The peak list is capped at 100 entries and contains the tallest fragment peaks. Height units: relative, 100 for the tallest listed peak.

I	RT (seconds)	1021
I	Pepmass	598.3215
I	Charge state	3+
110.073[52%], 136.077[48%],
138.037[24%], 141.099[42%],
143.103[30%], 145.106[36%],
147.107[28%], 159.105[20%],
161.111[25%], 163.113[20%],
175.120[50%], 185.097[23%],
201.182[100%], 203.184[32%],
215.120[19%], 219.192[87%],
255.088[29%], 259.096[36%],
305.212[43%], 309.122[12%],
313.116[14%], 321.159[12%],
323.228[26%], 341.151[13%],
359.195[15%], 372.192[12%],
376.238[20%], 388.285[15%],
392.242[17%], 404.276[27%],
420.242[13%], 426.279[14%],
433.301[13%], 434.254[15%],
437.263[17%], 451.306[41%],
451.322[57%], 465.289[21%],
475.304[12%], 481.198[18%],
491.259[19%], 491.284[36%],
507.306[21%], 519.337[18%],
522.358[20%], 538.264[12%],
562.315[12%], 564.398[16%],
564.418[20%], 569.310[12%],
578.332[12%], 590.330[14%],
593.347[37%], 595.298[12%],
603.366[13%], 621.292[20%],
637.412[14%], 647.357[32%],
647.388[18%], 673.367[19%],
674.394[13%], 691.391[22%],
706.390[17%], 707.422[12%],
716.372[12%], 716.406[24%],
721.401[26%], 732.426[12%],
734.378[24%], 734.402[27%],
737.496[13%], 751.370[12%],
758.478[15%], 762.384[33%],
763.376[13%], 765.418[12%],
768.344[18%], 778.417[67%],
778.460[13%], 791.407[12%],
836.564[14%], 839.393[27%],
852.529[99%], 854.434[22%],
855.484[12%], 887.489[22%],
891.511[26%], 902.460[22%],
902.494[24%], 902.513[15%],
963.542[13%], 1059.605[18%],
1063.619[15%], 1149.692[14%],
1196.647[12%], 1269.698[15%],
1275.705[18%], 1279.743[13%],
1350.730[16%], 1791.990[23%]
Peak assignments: {"175.120": "y1", "593.347": "y5", "721.401": "y6", "778.417": "y7", "891.511": "y8", "1059.605": "y10", "491.284": "b2", "647.357": "b4", "734.402": "b5", "902.494": "b7", "321.159": "y2-NH3", "716.406": "b5-H2O", "136.077": "Imm-Y", "305.212": "intact tag"}
Shortlist: {"(itraq8)-ADVGSPALGQGVVYR": "98%"}
Mods: an iTRAQ 8-plex tag on the N-terminus | Formula: C72[13C]7H129N22[15N]O24 | Calculated monoisotopic mass: 1791.9786 Da | Mass error: -20.0 ppm | Explained intensity: 20% | Neutral mass: 1791.943 Da

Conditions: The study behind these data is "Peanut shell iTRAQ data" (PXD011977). Sampled organism(s): Arachis hypogaea. Sample details: run type: fraction series; material: shell; extract: high-pH reversed-phase peptide fraction; itraq channels: mixed treatment conditions. enzyme=trypsin. Note that the instrument was TripleTOF 5600.